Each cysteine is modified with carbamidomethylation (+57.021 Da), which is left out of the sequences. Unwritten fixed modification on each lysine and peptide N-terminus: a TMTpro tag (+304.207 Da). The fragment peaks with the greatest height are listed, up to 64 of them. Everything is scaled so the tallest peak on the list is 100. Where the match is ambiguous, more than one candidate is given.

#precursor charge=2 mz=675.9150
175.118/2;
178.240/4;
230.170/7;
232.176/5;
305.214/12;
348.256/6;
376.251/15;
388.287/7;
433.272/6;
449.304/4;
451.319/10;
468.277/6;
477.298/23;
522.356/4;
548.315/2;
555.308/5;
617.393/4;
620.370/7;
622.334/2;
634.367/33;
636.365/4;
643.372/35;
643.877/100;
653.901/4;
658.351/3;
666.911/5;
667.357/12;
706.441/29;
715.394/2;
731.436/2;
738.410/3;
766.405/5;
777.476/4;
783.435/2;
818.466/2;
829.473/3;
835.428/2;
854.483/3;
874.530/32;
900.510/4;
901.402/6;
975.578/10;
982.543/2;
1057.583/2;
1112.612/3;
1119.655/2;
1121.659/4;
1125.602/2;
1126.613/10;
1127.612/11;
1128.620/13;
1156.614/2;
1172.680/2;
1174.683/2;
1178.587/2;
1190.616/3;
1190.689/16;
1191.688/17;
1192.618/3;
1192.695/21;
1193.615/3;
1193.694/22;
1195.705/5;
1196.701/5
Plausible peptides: {"ATPAPSAK": "high"}
Chemical formula: C48[13C]14H105N11[15N]4O17; Calculated mass: 1349.8164 Da; Mass error: -0.7 ppm; Intensity explained: 27%; Organism: Homo sapiens; Measured neutral mass: 1349.815 Da; Peptide ends: one end was not made by the enzyme; Stretches of unproven order: P5-S6
Peak annotations: 305.214: whole tag, 348.256: a1, 376.251: b1, 449.304: a2, 451.319: y1, 477.298: b2, 522.356: y2, 666.911: prec-H2O++, 706.441: y4, 777.476: y5, 829.473: b6, 874.530: y6, 900.510: b7, 975.578: y7

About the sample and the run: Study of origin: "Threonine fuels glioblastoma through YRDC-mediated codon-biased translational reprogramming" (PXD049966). The sample was taken from Homo sapiens. Sample conditions: strain: GSC456; material: glioblastoma stem cells; health: glioblastoma; fraction: 04. Protease used: trypsin. The instrument was Orbitrap Fusion Lumos, and the fragmentation method was HCD.